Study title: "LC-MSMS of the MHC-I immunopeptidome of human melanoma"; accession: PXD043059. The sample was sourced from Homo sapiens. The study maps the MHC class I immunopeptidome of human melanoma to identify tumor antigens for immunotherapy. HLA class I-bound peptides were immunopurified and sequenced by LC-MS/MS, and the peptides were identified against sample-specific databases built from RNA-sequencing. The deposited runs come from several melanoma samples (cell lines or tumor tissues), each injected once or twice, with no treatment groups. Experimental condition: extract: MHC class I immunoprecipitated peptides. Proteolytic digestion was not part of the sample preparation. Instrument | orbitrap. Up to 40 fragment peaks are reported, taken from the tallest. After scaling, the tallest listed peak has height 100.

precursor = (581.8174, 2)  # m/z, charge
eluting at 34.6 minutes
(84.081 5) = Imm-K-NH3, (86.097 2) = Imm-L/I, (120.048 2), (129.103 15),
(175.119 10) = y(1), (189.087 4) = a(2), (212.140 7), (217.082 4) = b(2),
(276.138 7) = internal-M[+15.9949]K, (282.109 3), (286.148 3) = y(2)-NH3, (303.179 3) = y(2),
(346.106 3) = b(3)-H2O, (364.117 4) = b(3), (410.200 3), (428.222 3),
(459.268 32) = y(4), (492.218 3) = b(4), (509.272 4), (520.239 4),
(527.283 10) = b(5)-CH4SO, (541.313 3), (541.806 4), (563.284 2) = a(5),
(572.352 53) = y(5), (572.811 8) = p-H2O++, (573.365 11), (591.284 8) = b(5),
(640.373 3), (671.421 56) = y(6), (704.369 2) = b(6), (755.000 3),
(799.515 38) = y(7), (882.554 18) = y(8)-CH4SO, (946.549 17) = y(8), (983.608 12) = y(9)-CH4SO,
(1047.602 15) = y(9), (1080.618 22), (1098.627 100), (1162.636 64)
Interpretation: DTM[+15.9949]KVLGVQR (confident)
Modifications: oxidation on M3
Chemical formula: C48H87N15O16S
Mass error: +2.3 ppm
Intensity explained: 56%
Organism: Homo sapiens
Observed mass: 1161.620 Da
Residues whose order the peaks leave open: G7-V8